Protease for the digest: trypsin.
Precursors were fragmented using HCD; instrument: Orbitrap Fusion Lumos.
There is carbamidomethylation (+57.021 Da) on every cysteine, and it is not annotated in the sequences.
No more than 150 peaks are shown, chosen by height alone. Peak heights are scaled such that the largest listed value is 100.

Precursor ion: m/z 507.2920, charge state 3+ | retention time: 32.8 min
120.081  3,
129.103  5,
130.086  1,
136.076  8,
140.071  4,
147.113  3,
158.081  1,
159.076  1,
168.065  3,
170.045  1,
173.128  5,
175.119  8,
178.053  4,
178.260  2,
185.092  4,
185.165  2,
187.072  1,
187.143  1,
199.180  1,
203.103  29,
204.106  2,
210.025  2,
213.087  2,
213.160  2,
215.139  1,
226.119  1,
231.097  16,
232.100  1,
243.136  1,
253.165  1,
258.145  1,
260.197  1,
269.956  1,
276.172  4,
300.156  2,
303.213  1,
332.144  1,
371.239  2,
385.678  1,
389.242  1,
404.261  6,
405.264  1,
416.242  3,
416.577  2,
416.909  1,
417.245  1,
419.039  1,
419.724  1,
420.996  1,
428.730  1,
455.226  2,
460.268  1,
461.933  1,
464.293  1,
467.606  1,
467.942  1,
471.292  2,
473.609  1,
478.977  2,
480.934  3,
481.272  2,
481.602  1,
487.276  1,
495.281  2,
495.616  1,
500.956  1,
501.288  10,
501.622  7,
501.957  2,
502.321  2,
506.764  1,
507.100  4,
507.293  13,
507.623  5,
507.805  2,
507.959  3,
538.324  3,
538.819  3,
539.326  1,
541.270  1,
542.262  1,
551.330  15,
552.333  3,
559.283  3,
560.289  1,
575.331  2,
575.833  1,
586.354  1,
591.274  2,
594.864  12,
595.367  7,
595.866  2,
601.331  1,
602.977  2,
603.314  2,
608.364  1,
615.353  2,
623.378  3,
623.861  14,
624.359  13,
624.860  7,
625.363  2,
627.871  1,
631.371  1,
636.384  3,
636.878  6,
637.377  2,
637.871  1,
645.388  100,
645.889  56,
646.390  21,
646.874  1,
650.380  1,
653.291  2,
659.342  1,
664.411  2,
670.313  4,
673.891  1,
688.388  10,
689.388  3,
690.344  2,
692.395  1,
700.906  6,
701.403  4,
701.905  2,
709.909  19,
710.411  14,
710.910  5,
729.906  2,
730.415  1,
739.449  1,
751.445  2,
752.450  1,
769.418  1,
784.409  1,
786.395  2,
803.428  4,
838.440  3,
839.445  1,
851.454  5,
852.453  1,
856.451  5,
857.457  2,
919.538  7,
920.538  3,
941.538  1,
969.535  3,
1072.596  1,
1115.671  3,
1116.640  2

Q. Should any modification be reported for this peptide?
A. No, none.

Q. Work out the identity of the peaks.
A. Imm-F at 120.081 | AS internal at 159.076 | y(1)+ at 175.119 | TI-CO internal at 187.143 | a(2)+ at 203.103 | a(2)+ iso1 at 204.106 | b(2)-H2O+ at 213.087 | TI internal at 215.139 | b(2)+ at 231.097 | b(2)+ iso1 at 232.100 | y(4)++ at 276.172 | y(2)+ at 303.213 | b(3)+ at 332.144 | TIR internal at 371.239 | y(3)+ at 404.261 | y(3)+ iso1 at 405.264 | b(8)-H2O++ at 419.724 | b(8)++ at 428.730 | y(8)++ at 460.268 | y(12)+++ at 473.609 | parent-H2O+++ at 501.288 | parent-H2O+++ iso1 at 501.622 | parent-H2O+++ iso2 at 501.957 | parent+++ at 507.293 | parent+++ iso1 at 507.623 | parent+++ iso2 at 507.959 | y(9)++ at 538.324 | y(4)+ at 551.330 | y(4)+ iso1 at 552.333 | y(10)-NH3++ at 586.354 | y(10)++ at 594.864 | y(10)++ iso1 at 595.367 | y(10)++ iso2 at 595.866 | b(5)+ at 601.331 | y(11)-H2O++ at 636.384 | y(11)-NH3++ at 636.878 | y(11)-NH3++ iso1 at 637.377 | y(11)++ at 645.388 | y(11)++ iso1 at 645.889 | y(11)++ iso2 at 646.390 | y(5)+ at 664.411 | y(12)-H2O++ at 700.906 | y(12)-H2O++ iso1 at 701.403 | y(12)-H2O++ iso2 at 701.905 | y(12)++ at 709.909 | y(12)++ iso1 at 710.411 | y(12)++ iso2 at 710.910 | y(6)+ at 751.445 | y(6)+ iso1 at 752.450 | b(7)+ at 769.418 | b(8)-H2O+ at 838.440 | b(8)-H2O+ iso1 at 839.445 | b(8)+ at 856.451 | b(8)+ iso1 at 857.457 | y(8)+ at 919.538 | y(8)+ iso1 at 920.538 | a(9)+ at 941.538 | b(9)+ at 969.535

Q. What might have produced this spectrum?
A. TETIRPASIFTKR
Estimated probability: 0.99